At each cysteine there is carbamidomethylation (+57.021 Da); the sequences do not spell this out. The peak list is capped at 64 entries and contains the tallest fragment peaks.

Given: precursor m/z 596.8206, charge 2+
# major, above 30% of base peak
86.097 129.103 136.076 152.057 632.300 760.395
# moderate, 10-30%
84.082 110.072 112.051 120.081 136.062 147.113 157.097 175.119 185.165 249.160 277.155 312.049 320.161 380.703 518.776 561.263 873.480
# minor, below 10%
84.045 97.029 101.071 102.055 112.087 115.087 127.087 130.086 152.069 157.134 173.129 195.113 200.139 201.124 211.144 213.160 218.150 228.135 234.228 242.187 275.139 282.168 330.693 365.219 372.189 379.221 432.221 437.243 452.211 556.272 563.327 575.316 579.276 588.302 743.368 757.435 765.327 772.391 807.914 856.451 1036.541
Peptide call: [Carbamyl]-LYLKAEQER
Conf.: confident
Modified residues: carbamylation on the N-terminus; Formula: C52H85N15O17; Explained intensity: 66%; Bonds covered: 7 of 8; Neutral mass: 1191.627 Da; Residues the ladder does not order: Q7-E8
Peak annotations: 84.05 Imm-E-H2O, 84.08 Imm-K-NH3, 86.10 Imm-L/I, 101.07 Imm-Q, 102.06 Imm-E, 112.09 Imm-R-NH3, 129.10 a(1)+, 136.08 Imm-Y, 157.10 b(1)+, 175.12 y(1)+, 200.14 KA internal, 242.19 LK internal, 249.16 YL-CO internal, 277.16 YL internal, 320.16 b(2)+, 372.19 y(6)-NH3++, 380.70 y(6)++, 432.22 y(3)+, 437.24 y(7)++, 518.78 y(8)++, 561.26 y(4)+, 588.30 precursor-NH3++, 632.30 y(5)+, 743.37 y(6)-NH3+, 760.40 y(6)+, 856.45 y(7)-NH3+, 873.48 y(7)+, 1036.54 y(8)+

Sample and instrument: Sample: Homo sapiens. Sample conditions: material: lung tissue; clinical group: lung squamous cell carcinoma tumor; method: label-free LC-MS/MS, Q Exactive, basic reversed-phase fractionation; fraction: bRPLC fraction 05. Peptides were generated by digestion with trypsin. MS/MS fragmentation: HCD.